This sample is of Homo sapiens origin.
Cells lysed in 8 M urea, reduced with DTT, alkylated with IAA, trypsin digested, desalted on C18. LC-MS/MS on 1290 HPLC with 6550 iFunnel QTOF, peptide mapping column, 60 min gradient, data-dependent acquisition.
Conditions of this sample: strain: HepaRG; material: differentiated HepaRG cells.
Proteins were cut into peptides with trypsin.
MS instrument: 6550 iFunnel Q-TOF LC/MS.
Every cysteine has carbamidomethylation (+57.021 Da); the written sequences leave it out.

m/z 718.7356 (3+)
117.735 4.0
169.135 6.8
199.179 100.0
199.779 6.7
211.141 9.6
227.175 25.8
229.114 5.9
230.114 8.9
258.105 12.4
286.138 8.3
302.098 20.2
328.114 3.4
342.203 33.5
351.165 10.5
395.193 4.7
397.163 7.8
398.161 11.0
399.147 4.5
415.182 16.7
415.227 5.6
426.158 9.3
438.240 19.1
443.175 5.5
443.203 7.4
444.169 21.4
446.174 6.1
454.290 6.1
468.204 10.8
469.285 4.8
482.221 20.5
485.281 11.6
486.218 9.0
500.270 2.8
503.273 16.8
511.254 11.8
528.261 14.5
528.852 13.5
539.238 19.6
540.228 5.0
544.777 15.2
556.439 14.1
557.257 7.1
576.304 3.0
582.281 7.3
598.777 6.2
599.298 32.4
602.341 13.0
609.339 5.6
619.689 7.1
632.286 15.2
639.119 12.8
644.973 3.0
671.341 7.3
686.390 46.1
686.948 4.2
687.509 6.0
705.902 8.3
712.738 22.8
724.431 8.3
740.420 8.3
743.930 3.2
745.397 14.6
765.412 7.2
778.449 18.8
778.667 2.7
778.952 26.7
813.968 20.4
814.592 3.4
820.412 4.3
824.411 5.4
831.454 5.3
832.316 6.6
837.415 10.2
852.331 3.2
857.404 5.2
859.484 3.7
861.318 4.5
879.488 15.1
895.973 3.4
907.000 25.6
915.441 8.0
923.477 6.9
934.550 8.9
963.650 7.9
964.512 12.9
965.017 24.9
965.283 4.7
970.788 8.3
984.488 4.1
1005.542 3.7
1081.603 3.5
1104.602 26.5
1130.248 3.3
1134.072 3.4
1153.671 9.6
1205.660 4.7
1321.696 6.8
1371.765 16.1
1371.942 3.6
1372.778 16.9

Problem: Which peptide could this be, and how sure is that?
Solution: LLDGEAALPAVVFLHGLFGSK (confidence 99%)

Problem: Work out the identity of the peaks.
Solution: 199.179: a2 | 211.141: int(LP) | 227.175: b2 | 258.105: int(GEA) | 286.138: int(LDG) | 302.098: int(DGE) | 342.203: b3 | 415.182: int(LDGE) | 438.240: y4 | 500.270: a5 | 503.273: y9^2+ | 528.261: b5 | 599.298: b6 | 602.341: y11^2+ | 686.390: y13^2+ | 712.738: precursor-H2O^3+ | 745.397: y7 | 765.412: b8-H2O | 778.449: y15^2+ | 778.952: y15^2+ 13C | 813.968: y16^2+ | 907.000: y18^2+ | 964.512: y19^2+ | 965.017: y19^2+ 13C | 1005.542: y9 | 1104.602: y10 | 1371.765: y13 | 1372.778: y13 13C

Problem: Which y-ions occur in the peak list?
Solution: y4, y7, y9, y10, y11, y13, y15, y16, y18 and y19.

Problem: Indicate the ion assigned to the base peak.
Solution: m/z 199.179 corresponds to a2, i.e. the first 2 residues (LL), charge 1+, minus CO.

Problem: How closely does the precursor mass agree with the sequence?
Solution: Against the calculated m/z of 718.7368, the error is -1.6 ppm.

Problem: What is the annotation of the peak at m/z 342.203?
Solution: The ion at m/z 342.203 is b3, corresponding to the first 3 residues (LLD), charge 1+.